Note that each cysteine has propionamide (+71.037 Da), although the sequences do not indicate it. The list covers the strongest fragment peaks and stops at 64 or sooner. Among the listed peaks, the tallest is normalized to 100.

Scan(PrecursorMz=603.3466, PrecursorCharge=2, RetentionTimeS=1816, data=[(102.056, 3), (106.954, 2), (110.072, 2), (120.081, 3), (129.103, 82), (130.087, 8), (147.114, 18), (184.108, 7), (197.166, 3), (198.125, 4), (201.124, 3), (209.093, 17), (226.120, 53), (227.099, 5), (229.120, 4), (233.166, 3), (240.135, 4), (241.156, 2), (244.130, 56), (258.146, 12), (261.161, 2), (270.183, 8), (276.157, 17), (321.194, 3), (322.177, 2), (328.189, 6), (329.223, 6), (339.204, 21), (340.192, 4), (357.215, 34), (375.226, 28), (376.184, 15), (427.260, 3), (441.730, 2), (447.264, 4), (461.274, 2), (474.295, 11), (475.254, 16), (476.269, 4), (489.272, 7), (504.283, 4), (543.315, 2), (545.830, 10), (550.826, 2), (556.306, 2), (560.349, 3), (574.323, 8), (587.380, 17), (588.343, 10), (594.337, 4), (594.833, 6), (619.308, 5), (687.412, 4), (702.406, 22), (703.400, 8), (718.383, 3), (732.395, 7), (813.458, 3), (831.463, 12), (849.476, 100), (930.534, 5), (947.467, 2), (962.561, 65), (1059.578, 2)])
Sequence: DKIFDLVVEK
P(correct): 99%
Next best: -
Molecular formula: C56H92N12O17
Calculated monoisotopic mass: 1204.6703 Da
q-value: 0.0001
Measured neutral mass: 1204.679 Da
Interpreted peaks: immonium E (102.056); immonium F (120.081); y1-H2O (129.103); y1-NH3 (130.087); y1 (147.114); int. DL-CO (201.124); b2-H2O (226.120); int. DL (229.120); int. IF-CO (233.166); b2 (244.130); y2-H2O (258.146); int. IF (261.161); y2 (276.157); int. DLV (328.189); a3 (329.223); b3-H2O (339.204); b3-NH3 (340.192); b3 (357.215); y3 (375.226); int. DLVV (427.260); y4 (474.295); int. FDLV (475.254); int. IFDL (489.272); b4 (504.283); y9++ (545.830); y5 (587.380); p-H2O++ (594.337); p-NH3++ (594.833); b5 (619.308); y6 (702.406); b6 (732.395); b7-H2O (813.458); b7 (831.463); y7 (849.476); b8 (930.534); y8 (962.561); b9 (1059.578)

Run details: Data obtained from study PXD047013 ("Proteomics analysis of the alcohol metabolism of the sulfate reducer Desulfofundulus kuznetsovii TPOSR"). Organism(s): Desulfofundulus sp. TPOSR. Conditions of this sample: strain: TPOSR (DSM 110707); genome: GCF_011393055.1; material: cells; treatment: lactate (20 mM) as electron donor; time: mid-exponential phase. The digest was prepared with trypsin. Peptides were fragmented with HCD and the spectra were recorded on Orbitrap Exploris 480.